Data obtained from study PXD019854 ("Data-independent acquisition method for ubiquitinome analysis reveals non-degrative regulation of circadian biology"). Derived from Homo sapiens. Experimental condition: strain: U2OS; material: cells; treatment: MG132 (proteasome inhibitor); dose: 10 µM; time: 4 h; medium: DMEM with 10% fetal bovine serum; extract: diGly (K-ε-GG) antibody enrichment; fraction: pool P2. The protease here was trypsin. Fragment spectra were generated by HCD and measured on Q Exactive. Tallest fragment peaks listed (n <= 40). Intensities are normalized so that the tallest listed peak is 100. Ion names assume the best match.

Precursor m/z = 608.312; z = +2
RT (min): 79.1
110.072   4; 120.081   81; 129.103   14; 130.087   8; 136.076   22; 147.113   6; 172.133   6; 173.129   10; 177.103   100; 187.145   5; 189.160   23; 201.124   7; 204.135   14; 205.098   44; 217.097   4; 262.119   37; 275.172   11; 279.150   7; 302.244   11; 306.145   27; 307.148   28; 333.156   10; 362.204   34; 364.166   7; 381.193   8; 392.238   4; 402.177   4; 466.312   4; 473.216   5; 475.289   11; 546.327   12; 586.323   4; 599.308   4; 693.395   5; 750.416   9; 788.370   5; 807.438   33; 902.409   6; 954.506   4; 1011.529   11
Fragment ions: immonium F at 120.08 | y1-18 at 129.10 | y1-17 at 130.09 | y1 at 147.11 | int IS-28 at 173.13 | a2 at 177.10 | int IS at 201.12 | y2 at 204.14 | b2 at 205.10 | b3 at 262.12 | y3 at 275.17 | int GGFA at 333.16 | y4 at 362.20 | y5 at 475.29 | y6 at 546.33 | precursor-18^2+ at 599.31 | y7 at 693.40 | y8 at 750.42 | y9 at 807.44 | y10 at 954.51 | y11 at 1011.53
Proposed peptide: GFGFGGFAISAGK
Probability correct: 0.99
Modifications: none
Calculated mass: 1214.6084 Da
Explained intensity: 72%
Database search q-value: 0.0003
Measured neutral mass: 1214.609 Da